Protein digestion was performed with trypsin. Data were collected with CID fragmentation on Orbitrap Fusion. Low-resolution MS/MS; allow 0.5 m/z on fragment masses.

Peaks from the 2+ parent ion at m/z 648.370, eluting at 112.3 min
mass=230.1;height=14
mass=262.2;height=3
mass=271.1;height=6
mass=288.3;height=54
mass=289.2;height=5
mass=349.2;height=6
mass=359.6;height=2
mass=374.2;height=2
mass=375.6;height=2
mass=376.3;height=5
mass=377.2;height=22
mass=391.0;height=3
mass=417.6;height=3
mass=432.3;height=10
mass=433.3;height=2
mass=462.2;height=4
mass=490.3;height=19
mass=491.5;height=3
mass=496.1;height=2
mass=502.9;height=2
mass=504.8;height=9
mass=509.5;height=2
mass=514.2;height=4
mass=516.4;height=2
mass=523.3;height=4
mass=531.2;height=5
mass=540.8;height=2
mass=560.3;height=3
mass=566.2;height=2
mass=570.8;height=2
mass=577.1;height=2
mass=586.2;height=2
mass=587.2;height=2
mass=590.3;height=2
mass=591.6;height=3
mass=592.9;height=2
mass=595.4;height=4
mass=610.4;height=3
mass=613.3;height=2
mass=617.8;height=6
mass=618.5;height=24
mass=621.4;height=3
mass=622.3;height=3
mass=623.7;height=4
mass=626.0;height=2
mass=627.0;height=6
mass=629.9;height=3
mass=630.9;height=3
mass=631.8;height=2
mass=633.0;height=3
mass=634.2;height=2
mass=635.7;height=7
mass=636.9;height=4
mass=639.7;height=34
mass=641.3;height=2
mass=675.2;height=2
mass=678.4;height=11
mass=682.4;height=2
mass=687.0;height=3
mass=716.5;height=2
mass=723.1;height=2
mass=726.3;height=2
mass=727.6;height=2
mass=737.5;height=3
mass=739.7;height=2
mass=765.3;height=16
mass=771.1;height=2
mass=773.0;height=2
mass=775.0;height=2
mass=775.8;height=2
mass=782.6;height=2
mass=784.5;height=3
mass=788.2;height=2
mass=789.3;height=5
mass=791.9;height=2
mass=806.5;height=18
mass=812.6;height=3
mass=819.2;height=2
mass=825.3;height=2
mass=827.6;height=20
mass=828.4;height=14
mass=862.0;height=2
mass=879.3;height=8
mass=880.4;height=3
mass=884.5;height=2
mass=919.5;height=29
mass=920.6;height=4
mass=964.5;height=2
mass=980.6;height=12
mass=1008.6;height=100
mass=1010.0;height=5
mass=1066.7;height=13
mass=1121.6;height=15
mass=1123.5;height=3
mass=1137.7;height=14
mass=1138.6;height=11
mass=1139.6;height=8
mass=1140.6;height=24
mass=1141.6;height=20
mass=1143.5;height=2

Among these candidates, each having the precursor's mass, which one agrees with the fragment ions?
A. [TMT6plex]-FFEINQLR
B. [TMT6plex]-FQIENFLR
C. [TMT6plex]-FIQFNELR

Best fit: C

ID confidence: 99%
Peaks accounted for: 288.3 is y2 | 531.2 is y4 | 678.4 is y5 | 806.5 is y6 | 919.5 is y7 | 377.2 is b1 | 490.3 is b2 | 618.5 is b3 | 765.3 is b4 | 879.3 is b5 | 1008.6 is b6 | 1121.6 is b7 | 271.1 is y2-NH3 | 514.2 is y4-NH3 | 349.2 is a1 | 462.2 is a2 | 980.6 is a6 | 639.7 is p-H2O++ | 880.4 is b5 M+1 | 920.6 is y7 M+1